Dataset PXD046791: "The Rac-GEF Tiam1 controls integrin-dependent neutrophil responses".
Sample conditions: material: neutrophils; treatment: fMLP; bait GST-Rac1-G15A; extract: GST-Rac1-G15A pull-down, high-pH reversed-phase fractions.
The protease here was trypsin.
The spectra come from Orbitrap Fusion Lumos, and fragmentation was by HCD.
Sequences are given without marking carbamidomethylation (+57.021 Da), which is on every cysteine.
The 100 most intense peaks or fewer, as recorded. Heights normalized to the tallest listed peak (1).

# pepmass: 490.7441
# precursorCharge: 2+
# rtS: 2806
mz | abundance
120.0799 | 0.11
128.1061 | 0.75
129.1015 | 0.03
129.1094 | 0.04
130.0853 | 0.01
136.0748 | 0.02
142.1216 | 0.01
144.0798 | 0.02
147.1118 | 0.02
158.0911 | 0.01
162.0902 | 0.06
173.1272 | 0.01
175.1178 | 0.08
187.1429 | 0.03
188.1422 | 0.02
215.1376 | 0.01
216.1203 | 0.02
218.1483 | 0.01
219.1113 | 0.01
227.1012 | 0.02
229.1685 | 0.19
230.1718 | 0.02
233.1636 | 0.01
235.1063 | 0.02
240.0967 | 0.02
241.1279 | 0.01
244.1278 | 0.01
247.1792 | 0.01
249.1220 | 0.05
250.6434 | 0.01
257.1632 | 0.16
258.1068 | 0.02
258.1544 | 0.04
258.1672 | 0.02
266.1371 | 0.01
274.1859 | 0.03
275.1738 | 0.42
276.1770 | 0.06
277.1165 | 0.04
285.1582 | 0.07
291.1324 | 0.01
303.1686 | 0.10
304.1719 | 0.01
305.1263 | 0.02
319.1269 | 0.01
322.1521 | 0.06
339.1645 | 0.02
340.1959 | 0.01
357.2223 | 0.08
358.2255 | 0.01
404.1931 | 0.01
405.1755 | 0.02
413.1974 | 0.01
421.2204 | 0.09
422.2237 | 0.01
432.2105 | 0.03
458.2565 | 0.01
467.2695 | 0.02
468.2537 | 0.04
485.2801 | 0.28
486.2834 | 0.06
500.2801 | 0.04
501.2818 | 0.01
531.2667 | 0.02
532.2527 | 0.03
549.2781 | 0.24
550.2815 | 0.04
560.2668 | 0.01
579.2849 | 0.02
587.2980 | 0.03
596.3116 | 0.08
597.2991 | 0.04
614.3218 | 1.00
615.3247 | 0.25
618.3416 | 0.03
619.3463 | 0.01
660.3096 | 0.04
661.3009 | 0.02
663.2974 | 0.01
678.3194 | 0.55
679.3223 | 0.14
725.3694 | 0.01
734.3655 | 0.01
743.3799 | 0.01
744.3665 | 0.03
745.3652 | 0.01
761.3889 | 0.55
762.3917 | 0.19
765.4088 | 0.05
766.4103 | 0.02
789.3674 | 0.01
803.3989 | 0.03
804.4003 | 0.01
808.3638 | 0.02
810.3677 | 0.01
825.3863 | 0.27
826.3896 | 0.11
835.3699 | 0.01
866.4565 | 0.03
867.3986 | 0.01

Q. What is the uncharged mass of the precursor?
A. 979.474 Da, from (m/z − 1.00728) × 2.

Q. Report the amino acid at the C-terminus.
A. It is arginine (R).

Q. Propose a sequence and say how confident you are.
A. (ac)-LFEQVM(ox)R
Match confidence: fairly confident
Could also be: -

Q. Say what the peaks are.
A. Imm-F at 120.0799, a(1) at 128.1061, a(1) isotope at 129.1094, y(1)-NH3 at 158.0911, y(1) at 175.1178, internal-EQ-H2O at 240.0967, internal-FE-CO at 249.1220, internal-EQ at 258.1068, y(2)-CH4SO at 258.1544, a(2) at 275.1738, a(2) isotope at 276.1770, internal-FE at 277.1165, b(2)-H2O at 285.1582, b(2) at 303.1686, b(2) isotope at 304.1719, y(2)-NH3 at 305.1263, y(2) at 322.1521, y(3)-CH4SO at 357.2223, y(3)-CH4SO isotope at 358.2255, y(3)-NH3 at 404.1931, internal-FEQ at 405.1755, y(6)++ at 413.1974, y(3) at 421.2204, y(3) isotope at 422.2237, b(3) at 432.2105, y(4)-CH4SO at 485.2801, y(4)-CH4SO isotope at 486.2834, y(4)-H2O at 531.2667, y(4)-NH3 at 532.2527, y(4) at 549.2781, y(4) isotope at 550.2815, b(4) at 560.2668, y(5)-CH4SO at 614.3218, y(5)-CH4SO isotope at 615.3247, y(5)-H2O at 660.3096, y(5) at 678.3194, y(5) isotope at 679.3223, y(6)-CH4SO at 761.3889, y(6)-CH4SO isotope at 762.3917, y(6)-NH3 at 808.3638, y(6) at 825.3863, y(6) isotope at 826.3896

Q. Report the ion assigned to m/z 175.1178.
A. Peak at m/z 175.1178, assigned y(1): the last residue (R), charge 1+.

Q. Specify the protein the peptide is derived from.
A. Myeloperoxidase (Mpo, P11247), residues 546 to 552.

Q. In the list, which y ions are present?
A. y1, y2, y3, y4, y5 and y6.

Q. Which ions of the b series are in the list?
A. b2, b3 and b4.